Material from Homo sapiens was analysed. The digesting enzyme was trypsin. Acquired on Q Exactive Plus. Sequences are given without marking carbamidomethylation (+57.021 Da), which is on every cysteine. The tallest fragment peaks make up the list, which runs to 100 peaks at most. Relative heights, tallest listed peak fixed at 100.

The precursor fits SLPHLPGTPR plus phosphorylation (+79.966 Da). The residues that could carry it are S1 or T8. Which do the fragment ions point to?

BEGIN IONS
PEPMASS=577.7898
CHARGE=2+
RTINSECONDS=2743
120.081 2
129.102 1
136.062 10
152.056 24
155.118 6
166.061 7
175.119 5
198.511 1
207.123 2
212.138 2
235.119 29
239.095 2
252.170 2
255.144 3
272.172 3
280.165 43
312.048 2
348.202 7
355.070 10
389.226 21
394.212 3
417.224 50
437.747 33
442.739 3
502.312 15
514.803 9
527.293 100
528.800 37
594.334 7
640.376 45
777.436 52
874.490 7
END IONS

For y5 at 527.293, y6 at 640.376 and y7 at 777.436, S1 gives a match and placement on T8 gives none. Site assignment: S1 (S[Phospho]LPHLPGTPR).

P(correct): 99%
Explained peaks:
y1	175.119
y2	272.172
y5	527.293
y6	640.376
y7	777.436
y7++	389.226
y8	874.490
y8++	437.747
y2-NH3	255.144
b3-H3PO4	280.165
b4-H3PO4	417.224
precursor-H3PO4++	528.800
internal PH-CO	207.123
internal PH	235.119
internal LPH	348.202